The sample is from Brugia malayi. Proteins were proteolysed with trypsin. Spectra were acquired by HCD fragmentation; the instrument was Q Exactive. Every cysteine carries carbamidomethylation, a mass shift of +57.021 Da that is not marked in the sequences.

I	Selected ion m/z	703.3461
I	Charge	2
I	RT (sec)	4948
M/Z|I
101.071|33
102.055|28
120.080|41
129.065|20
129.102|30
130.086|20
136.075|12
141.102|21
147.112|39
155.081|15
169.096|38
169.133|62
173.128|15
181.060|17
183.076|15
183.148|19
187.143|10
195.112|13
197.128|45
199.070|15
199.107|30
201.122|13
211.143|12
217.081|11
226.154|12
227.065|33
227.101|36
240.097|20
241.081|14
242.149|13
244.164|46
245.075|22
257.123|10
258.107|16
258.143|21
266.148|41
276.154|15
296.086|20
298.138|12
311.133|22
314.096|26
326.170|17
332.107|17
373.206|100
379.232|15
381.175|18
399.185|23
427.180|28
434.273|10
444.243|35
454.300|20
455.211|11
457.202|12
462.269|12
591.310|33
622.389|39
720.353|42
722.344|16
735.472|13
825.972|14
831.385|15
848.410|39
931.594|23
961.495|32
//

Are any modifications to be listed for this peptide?
No.

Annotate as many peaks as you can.
m/z 147.11: y1
m/z 276.15: y2
m/z 373.21: y3
m/z 444.24: y4
m/z 591.31: y5
m/z 720.35: y6
m/z 848.41: y7
m/z 961.50: y8
m/z 245.08: b2
m/z 332.11: b3
m/z 129.10: y1-H2O
m/z 130.09: y1-NH3
m/z 258.14: y2-H2O
m/z 831.39: y7-NH3
m/z 227.07: b2-H2O
m/z 314.10: b3-H2O
m/z 427.18: b4-H2O
m/z 102.06: a1
m/z 217.08: a2
m/z 298.14: APE internal
m/z 101.07: Imm-Q
m/z 120.08: Imm-F

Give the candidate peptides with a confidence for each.
EDSLLQEFAPEK (almost certain, 99%)